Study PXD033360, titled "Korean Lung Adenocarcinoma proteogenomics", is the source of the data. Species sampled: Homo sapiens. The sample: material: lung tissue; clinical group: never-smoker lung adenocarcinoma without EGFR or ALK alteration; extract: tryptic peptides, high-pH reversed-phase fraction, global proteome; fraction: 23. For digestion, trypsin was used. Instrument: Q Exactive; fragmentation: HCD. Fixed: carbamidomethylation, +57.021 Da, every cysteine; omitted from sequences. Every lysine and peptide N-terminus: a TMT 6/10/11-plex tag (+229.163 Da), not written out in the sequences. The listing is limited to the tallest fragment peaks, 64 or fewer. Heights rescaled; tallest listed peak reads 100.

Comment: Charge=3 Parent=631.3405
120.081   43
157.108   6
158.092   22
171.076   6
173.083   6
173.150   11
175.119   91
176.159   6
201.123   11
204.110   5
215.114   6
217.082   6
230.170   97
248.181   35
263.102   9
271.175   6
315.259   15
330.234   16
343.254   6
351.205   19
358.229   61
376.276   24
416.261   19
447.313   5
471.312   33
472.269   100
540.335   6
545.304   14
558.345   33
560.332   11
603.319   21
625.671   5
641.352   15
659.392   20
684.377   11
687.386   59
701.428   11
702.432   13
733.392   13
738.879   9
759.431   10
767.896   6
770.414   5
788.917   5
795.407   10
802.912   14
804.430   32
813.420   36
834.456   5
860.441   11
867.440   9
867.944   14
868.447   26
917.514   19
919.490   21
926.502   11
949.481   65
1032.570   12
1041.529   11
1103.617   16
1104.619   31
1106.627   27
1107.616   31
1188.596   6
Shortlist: {"QLSEFDIEREQLR": "confident"}
Modified residues: only the fixed ones
Formula: C79[13C]4H135N22[15N]O27
Calculated mass: 1891.0002 Da
Mass error: -0.3 ppm
Explained intensity: 65%
Cleavages seen: 11 of 12
Measured neutral mass: 1891.000 Da
Residues whose order the peaks leave open: I7-E8
Interpreted peaks: 175.119: y1 | 416.261: y3 | 545.304: y4 | 351.205: y5^2 | 472.269: y7^2 | 603.319: y9^2 | 767.896: y12^2 | 358.229: b1 | 471.312: b2 | 558.345: b3 | 687.386: b4 | 834.456: b5 | 949.481: b6 | 738.879: b10^2 | 802.912: b11^2 | 157.108: y1-18 | 158.092: y1-17 | 271.175: y2-17 | 684.377: y5-17 | 813.420: y6-17 | 926.502: y7-17 | 1041.529: y8-17 | 1188.596: y9-17 | 540.335: b3-18 | 330.234: a1 | 659.392: a4 | 201.123: LS internal | 217.082: SE internal | 263.102: FD internal | 120.081: imm F | 230.170: intact tag